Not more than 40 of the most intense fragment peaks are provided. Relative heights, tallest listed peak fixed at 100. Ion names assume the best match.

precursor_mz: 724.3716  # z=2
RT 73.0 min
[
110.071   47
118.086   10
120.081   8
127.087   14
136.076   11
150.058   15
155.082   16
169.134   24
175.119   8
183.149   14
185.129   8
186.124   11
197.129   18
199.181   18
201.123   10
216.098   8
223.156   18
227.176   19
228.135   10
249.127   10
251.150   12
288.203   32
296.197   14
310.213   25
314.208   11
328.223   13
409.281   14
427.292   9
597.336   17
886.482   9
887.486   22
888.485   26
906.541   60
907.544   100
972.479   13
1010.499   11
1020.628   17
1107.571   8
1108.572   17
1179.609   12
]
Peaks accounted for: 150.058 = y1 +M | 249.127 = y2 +V | 185.129 = b2 +LA | 972.479 = b9
Proposed sequence: LASQLSGWELNVM
Estimated confidence: fair
Close rivals: none close

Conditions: Digest: trypsin. These are HCD spectra.